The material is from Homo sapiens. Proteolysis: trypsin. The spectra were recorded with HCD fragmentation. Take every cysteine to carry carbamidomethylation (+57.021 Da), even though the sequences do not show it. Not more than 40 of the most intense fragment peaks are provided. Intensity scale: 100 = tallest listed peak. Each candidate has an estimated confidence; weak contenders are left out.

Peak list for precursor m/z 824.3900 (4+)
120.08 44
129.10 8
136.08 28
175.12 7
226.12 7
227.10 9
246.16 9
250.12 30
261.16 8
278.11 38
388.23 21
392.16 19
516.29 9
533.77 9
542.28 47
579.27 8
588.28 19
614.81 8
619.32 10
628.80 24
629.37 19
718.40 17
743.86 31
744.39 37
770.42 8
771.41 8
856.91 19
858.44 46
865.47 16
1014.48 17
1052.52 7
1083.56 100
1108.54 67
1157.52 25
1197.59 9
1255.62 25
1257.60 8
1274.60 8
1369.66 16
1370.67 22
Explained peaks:
- 175.12: y1 +R
- 246.16: y2 +A
- 388.23: y4 +AA
- 516.29: y5 +Q
- 629.37: y6 +L
- 858.44: y8 +ND
- 1083.56: y10 +PQ
- 542.28: y10++
- 1197.59: y11 +N
- 1274.60: b14
- 533.77: y10-NH3++
- 1157.52: b13-H2O
- 1369.66: b15-H2O
- 1370.67: b15-NH3
- 226.12: PQ internal
- 261.16: IF internal
- 120.08: imm F
Call: AGGVGM[+15.9949]NLTAADTVIFVDSDFNPQNDLQAAAR
Assignment confidence: good, 90%
Calculated monoisotopic mass: 3293.5623 Da
Backbone bonds with an ion: 9 of 31
Source protein: Chromodomain-helicase-DNA-binding protein 1-like (CHD1L, Q86WJ1)
Measured neutral mass: 3293.531 Da
Residues the ladder does not order: A1-V14, I15-F21, P23-Q24, N25-D26